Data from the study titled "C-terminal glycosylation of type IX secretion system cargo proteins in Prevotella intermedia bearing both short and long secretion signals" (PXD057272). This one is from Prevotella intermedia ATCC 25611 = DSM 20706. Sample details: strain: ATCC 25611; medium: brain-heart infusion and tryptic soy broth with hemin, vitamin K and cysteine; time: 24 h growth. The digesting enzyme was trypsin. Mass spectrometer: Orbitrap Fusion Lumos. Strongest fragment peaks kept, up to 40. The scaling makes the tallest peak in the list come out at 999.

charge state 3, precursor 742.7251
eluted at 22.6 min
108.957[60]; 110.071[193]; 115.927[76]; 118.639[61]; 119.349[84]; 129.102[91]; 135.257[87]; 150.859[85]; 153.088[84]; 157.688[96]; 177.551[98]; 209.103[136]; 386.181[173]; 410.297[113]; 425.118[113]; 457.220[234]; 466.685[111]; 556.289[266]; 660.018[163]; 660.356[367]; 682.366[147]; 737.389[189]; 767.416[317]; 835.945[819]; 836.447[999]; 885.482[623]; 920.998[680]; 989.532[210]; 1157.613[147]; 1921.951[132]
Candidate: FTHAVHAVRPHQGQIETAAR - very likely
PTMs: none
Theoretical neutral mass: 2225.1566 Da
Precursor mass error: -1.4 ppm
Intensity explained: 77%
Bond coverage: 6 of 19
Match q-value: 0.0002
Observed mass: 2225.153 Da
Specificity: one end was not made by the enzyme
Marked peaks: 682.366 -> y12²⁺; 767.416 -> y14²⁺; 835.945 -> y15²⁺; 885.482 -> y16²⁺; 920.998 -> y17²⁺; 989.532 -> y18²⁺; 660.018 -> y18³⁺; 386.181 -> b3; 457.220 -> b4; 556.289 -> b5; 209.103 -> int. HA; 110.071 -> immonium H; 660.356 -> y18³⁺ isotope; 836.447 -> y15²⁺ isotope